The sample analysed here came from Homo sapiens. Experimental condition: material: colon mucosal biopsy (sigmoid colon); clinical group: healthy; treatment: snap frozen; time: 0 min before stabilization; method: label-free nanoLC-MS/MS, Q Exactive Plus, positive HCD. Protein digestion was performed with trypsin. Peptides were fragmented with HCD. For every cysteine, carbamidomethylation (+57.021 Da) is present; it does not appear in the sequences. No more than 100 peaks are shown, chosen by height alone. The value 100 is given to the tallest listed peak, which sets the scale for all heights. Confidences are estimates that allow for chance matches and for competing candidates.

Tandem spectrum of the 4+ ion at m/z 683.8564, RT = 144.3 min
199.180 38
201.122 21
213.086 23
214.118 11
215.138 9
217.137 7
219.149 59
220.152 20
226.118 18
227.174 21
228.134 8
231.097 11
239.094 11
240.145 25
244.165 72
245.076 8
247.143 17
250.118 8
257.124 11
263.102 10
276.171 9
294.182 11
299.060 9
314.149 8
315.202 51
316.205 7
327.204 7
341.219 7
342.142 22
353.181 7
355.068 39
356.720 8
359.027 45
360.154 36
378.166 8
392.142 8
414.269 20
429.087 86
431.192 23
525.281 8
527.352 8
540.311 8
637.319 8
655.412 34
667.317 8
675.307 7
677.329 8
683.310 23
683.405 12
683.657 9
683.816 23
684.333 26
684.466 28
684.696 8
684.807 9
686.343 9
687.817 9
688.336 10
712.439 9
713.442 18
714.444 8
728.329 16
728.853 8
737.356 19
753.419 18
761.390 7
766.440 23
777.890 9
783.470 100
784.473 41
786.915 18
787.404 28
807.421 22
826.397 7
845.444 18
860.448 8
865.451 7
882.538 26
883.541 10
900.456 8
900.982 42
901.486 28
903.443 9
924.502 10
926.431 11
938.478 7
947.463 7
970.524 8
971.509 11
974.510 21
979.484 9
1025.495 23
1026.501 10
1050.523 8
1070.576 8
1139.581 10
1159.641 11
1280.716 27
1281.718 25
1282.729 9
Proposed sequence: ETFASTASQLHSNVVNYVQQIVAPK isolated at M+1 (0.90)
Chemical formula: C121H191N33O39 | Calculated mass: 2730.3977 Da | From protein: Aminopeptidase B (RNPEP, Q9H4A4) | Organism: Homo sapiens | Measured neutral mass: 2731.396 Da (M+1 peak) | Order not shown by the fragments: E1-T2, A4-N13, N16-Y17, P24-K25
Matched peaks: y2 at 244.165 | y3 at 315.202 | y4 at 414.269 | y5 at 527.352 | y6 at 655.412 | y7 at 783.470 | y8 at 882.538 | y10 at 1159.641 | b2 at 231.097 | b3 at 378.166 | b13^2 at 687.817 | b14^2 at 737.356 | y7-NH3 at 766.440 | b2-H2O at 213.086 | b3-H2O at 360.154 | b4-H2O at 431.192 | internal-QIV at 341.219 | y3 13C at 316.205 | y7 13C at 784.473 | y8 13C at 883.541